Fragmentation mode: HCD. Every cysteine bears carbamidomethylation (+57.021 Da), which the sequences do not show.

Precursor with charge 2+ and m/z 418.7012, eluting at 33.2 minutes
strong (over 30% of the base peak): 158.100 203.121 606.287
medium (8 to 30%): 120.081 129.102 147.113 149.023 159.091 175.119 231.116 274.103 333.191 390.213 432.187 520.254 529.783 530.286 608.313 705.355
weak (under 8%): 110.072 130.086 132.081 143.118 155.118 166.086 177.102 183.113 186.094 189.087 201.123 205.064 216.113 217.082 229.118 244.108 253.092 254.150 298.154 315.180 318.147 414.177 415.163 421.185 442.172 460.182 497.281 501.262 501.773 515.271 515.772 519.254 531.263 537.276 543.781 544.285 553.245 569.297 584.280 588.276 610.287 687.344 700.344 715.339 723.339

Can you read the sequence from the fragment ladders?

The precursor ion (m/z 418.7012, charge 2+) has a neutral mass of 835.388 Da.

y series, C-terminal residue first, counted from water plus a proton (19.018):
y1 147.113: +128.095 = K
y2 333.191: +186.078 = W
y3 390.213: +57.022 = G
y4 519.254: +129.041 = E
y5 606.287: +87.033 = S
y6 705.355: +99.068 = V
From the final y ion to the full peptide (MH+): 131.04 = M

With a proton (1.007) as the starting point, the b ladder from the N-terminus reads:
b2 231.116: +230.109 = a gap (could be E + T, or M + V, in either order)
b3 318.147: +87.031 = S

The matched peptide is MVSEGWK, calculated mass 835.390 Da.

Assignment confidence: almost certain, 99%
Identified fragments: y1 147.113; y2 333.191; y3 390.213; y4 519.254; y5 606.287; y6 705.355; b2 231.116; b3 318.147; y1-H2O 129.102; y1-NH3 130.086; y2-H2O 315.180; y5-H2O 588.276; y6-H2O 687.344; a2 203.121; internal-SE-CO 189.087; internal-GW-CO 216.113; internal-SE 217.082; internal-GW 244.108; internal-SEG 274.103; internal-SEGW 460.182; imm(W) 159.091